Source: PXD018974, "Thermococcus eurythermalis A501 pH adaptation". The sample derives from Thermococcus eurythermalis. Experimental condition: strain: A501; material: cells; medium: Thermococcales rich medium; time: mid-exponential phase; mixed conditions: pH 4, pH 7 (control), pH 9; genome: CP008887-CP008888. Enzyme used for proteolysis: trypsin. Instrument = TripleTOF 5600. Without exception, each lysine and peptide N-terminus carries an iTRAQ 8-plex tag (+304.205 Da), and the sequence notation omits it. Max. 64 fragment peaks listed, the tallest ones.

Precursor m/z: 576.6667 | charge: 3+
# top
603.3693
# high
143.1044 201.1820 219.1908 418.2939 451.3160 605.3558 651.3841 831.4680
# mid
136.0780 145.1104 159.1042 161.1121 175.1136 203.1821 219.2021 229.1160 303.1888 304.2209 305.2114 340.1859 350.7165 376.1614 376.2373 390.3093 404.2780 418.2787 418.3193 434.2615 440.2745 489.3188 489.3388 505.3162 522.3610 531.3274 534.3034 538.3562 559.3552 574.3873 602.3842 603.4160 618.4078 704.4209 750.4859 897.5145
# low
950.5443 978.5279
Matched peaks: 229.1160 (internal-VE), 305.2114 (whole tag), 376.1614 (internal-PMF), 390.3093 (a1), 418.2939 (b1), 440.2745 (y5-H2O(2+)), 451.3160 (y1), 489.3388 (b2), 505.3162 (y2-NH3), 522.3610 (y2), 603.3693 (b3), 651.3841 (y3), 750.4859 (y4), 831.4680 (b5), 897.5145 (y5), 950.5443 (a6), 978.5279 (b6)
First choice: LANPMFVEAK
ID confidence: firm
Modifications: only the fixed ones
Calculated mass: 1726.9901 Da
Precursor error: -6.9 ppm
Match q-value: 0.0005
From protein: S-adenosyl-L-methionine-dependent tRNA 4-demethylwyosine synthase (taw1, A0A097QSU7)
Location: 254-263
Observed mass: 1726.978 Da
Order taken from the database: P4-M5